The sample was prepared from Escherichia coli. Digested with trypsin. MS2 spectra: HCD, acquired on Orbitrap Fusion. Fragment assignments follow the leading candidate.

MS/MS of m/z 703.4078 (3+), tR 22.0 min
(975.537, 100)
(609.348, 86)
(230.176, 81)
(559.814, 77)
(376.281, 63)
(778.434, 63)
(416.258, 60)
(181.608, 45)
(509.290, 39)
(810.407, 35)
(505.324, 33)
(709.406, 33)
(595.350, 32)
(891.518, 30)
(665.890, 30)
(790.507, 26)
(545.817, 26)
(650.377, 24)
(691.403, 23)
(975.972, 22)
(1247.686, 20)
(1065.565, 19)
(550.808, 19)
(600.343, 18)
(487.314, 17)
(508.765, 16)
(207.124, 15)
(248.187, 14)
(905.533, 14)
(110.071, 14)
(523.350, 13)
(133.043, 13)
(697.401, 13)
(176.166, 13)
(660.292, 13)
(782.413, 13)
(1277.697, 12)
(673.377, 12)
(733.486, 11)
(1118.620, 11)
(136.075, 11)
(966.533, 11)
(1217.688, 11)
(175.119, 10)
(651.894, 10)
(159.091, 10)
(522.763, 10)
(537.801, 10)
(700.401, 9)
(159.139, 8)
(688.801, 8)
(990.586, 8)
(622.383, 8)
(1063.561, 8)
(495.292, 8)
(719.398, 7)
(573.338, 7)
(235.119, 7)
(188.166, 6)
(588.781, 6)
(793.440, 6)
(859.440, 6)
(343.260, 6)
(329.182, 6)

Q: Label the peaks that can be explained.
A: 376.281 is y1 | 505.324 is y2 | 691.403 is y3 | 778.434 is y4 | 891.518 is y5 | 990.586 is y6 | 1277.697 is y9 | 416.258 is b3++ | 509.290 is b5++ | 1118.620 is b6 | 559.814 is b6++ | 1217.688 is b7 | 609.348 is b7++ | 665.890 is b8++ | 709.406 is b9++ | 487.314 is y2-H2O | 537.801 is y7-NH3++ | 550.808 is b6-H2O++ | 600.343 is b7-H2O++ | 700.401 is b9-H2O++ | 793.440 is b10-H2O++ | 697.401 is prec-H2O+++ | 159.091 is immonium W

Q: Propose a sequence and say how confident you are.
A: (+229.16)-EK(+229.16)DGETVISWEK(+229.16) 99%

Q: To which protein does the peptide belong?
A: Chaperone protein HtpG (htpG, P0A6Z5), residues 215 to 226.